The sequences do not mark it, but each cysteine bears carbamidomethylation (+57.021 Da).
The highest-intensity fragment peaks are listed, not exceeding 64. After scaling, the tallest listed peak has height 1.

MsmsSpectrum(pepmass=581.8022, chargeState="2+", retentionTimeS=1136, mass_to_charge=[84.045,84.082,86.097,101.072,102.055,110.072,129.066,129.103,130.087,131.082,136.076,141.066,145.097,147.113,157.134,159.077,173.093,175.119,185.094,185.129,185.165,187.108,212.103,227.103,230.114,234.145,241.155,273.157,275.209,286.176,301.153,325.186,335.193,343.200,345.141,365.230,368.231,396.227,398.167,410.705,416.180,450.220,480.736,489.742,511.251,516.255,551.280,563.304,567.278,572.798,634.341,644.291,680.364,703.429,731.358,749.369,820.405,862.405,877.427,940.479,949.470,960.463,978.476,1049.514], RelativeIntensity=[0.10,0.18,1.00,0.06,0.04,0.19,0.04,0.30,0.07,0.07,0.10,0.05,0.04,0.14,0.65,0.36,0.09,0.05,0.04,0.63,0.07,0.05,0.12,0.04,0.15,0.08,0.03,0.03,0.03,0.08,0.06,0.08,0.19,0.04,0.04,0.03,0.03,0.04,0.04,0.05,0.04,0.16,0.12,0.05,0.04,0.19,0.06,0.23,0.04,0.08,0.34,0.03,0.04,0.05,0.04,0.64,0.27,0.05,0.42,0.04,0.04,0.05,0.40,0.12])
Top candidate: LATGAN[+0.9840]ALDTSK [99%]
Modified residues: deamidation on N6
Monoisotopic mass: 1161.5877 Da
Error: +1.8 ppm
Explained intensity: 86%
From protein: Efflux pump membrane transporter (GPY51_11160, A0A6L9JKQ3)
Protein's organism: Photorhabdus laumondii
Precursor neutral mass: 1161.590 Da
What each peak is: 84.082: Imm-K-NH3, 86.097: Imm-L/I, 101.072: int GA-CO, 129.066: int GA, 129.103: y(1)-H2O, 130.087: y(1)-NH3, 131.082: int TG-CO, 141.066: int TG-H2O, 145.097: int AT-CO, 147.113: y(1), 157.134: a(2), 159.077: int TG, 173.093: int AT, 185.129: b(2), 212.103: int ATG-H2O, 230.114: int ATG, 234.145: y(2), 286.176: b(3), 301.153: int ATGA, 325.186: b(4)-H2O, 335.193: y(3), 343.200: b(4), 345.141: int TGAN[+0.9840], 396.227: b(5)-H2O, 410.705: y(8)²⁺, 450.220: y(4), 480.736: y(10)-H2O²⁺, 489.742: y(10)²⁺, 511.251: b(6)-H2O, 516.255: y(11)-H2O²⁺, 563.304: y(5), 572.798: precursor-H2O²⁺, 634.341: y(6), 731.358: y(7)-H2O, 749.369: y(7), 820.405: y(8), 877.427: y(9), 960.463: y(10)-H2O, 978.476: y(10), 1049.514: y(11)

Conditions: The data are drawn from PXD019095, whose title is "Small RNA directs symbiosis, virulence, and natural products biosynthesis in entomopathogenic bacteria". The sample derives from Photorhabdus laumondii. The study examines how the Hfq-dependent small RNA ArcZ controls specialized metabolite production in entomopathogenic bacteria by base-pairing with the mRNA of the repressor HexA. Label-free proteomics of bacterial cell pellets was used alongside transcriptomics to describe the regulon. Proteins were subjected to digestion with trypsin. The instrument used was Q Exactive.